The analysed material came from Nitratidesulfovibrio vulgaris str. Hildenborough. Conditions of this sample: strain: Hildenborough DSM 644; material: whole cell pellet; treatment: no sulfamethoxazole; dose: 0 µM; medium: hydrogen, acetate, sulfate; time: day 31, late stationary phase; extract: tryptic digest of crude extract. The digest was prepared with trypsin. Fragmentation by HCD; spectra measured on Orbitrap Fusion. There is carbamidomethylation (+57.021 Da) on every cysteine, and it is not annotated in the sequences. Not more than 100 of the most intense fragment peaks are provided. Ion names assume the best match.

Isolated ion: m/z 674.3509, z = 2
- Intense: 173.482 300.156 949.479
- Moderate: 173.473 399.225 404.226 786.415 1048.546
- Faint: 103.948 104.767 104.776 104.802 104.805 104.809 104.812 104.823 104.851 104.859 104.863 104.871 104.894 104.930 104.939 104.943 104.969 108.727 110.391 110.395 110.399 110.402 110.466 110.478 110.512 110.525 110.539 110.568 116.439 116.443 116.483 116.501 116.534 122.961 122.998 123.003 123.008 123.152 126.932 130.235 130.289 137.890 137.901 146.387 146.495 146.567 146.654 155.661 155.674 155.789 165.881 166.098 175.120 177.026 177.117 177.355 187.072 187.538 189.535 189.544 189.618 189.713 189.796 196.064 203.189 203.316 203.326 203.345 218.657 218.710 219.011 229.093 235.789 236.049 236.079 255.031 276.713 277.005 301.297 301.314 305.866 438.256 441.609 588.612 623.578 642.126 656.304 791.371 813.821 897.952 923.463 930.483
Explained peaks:
y_1: 175.120
b_2: 187.072
b_3: 300.156
b_4: 399.225
y_4: 404.226
y_7-NH3: 656.304
y_8: 786.415
y_9: 949.479
y_10: 1048.546
What it could be:
  DALVYIGPDGTAR (confidence 0.99)
Elemental formula: C59H94N16O20; Calculated monoisotopic mass: 1346.6830 Da; Intensity explained: 26%; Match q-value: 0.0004; Protein: Large ribosomal subunit assembly factor BipA (typA, Q729W6); Protein positions: 240-252; Order not shown by the fragments: D1-A2, I6-D9, G10-A12